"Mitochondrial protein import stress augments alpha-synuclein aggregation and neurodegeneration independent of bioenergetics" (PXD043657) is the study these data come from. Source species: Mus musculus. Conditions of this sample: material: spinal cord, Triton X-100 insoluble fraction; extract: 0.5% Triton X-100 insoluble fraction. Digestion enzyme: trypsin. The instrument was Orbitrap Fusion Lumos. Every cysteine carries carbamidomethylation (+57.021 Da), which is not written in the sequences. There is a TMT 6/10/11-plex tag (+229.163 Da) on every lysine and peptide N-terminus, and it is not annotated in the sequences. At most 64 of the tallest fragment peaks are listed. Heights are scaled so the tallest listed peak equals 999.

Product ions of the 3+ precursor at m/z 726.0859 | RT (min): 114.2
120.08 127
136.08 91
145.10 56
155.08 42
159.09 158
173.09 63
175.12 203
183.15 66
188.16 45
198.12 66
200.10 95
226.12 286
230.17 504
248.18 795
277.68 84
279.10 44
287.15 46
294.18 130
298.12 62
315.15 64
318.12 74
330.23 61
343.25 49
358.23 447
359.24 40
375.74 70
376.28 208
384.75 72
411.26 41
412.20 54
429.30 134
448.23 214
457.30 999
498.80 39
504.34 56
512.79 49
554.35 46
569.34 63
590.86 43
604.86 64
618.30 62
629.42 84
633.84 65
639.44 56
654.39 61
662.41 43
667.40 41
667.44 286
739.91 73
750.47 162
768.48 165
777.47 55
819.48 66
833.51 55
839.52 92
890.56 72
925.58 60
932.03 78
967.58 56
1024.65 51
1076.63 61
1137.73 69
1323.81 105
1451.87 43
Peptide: FGRYSALIIGMAYGAK, fairly confident, 90%
Modified residues: only the fixed ones | Precursor error: +3.6 ppm | Source protein: ATP synthase F(0) complex subunit e, mitochondrial (Atp5me, Q06185) | Location: 13-28 | Organism: Mus musculus | Neutral mass: 2175.236 Da
Ions assigned: imm. F (120.08) | imm. Y (136.08) | intact tag (230.17) | y1 (376.28) | y2-H2O (429.30) | y3 (504.34) | b7++ (512.79) | b8++ (569.34) | b10++ (654.39) | y4 (667.40)